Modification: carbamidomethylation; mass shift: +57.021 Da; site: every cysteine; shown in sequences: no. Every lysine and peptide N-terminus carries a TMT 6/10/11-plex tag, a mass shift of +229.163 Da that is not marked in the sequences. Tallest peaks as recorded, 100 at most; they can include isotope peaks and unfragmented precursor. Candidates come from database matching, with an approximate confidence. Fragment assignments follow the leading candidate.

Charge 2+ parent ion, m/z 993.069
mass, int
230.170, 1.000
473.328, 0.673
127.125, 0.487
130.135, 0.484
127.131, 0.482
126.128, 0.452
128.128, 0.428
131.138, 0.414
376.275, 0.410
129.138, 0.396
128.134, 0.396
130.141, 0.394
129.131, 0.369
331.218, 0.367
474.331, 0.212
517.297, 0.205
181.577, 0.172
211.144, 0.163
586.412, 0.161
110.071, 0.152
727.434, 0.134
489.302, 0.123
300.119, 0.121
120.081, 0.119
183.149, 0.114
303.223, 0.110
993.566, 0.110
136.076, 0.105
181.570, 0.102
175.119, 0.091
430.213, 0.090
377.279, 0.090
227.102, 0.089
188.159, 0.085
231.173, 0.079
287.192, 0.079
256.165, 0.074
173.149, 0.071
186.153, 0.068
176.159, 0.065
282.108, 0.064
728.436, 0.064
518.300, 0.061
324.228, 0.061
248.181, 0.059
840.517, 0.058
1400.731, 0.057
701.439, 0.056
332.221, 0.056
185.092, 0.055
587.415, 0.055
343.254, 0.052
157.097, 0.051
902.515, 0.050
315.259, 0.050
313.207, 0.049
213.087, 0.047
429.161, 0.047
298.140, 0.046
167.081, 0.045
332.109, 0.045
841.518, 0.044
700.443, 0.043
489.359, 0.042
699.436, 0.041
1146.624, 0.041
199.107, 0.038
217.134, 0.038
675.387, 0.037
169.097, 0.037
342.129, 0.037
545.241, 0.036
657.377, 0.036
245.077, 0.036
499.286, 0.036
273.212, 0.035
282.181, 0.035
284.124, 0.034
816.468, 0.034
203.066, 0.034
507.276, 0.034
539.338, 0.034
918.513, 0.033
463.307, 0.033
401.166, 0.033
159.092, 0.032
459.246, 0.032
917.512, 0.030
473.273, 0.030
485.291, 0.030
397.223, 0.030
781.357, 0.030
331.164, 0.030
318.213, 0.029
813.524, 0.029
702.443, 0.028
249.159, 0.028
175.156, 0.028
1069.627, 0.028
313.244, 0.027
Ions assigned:
ion	m/z
reporter	126.128
reporter	127.125
reporter	127.131
reporter	128.128
reporter	128.134
reporter	129.131
reporter	129.138
reporter	130.135
reporter	130.141
reporter	131.138
imm. W	159.092
cleaved tag	230.170
cleaved tag isotope	231.173
a1+	303.223
internal PLI	324.228
b1+	331.218
internal DTD	332.109
b1+ isotope	332.221
y1+	376.275
y1+ isotope	377.279
internal WPL	397.223
y2+	473.328
y2+ isotope	474.331
a2+	489.302
b2-H2O+	499.286
b2+	517.297
b2+ isotope	518.300
y3+	586.412
y3+ isotope	587.415
a4+	699.436
y4+	701.439
y4+ isotope	702.443
b4+	727.434
b4+ isotope	728.436
y5+	816.468
b5+	840.517
b5+ isotope	841.518
y6+	917.512
y6+ isotope	918.513
Proposed peptide: TWPLILDTDDLPK
Confidence in the match: firm
Other candidates: n/a
Modifications: only the fixed ones
Monoisotopic mass: 1984.1287 Da
Matched intensity: 71%
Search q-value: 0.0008
From protein: Disco interacting protein 2 homolog C (Dip2c, E9PWR4)
Observed mass: 1984.123 Da
Residues whose order the peaks leave open: P3-L4, L6-D7

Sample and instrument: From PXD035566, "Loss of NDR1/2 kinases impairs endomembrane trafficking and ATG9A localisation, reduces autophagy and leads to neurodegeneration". The sample originates from Mus musculus. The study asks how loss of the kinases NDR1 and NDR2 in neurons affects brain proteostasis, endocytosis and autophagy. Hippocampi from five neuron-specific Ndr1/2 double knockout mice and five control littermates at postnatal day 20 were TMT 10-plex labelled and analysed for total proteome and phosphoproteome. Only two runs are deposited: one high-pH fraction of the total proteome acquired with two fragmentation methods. Recorded for this sample: strain: C57BL/6J background; material: hippocampus; time: postnatal day 20; extract: total proteome (phospho-enrichment flow-through), high-pH reversed-phase fraction; tmt mix: 5 control and 5 Ndr1/2 double knockout hippocampi; fraction: high-pH fraction 4. The protease here was trypsin. Acquired on Orbitrap Eclipse with HCD.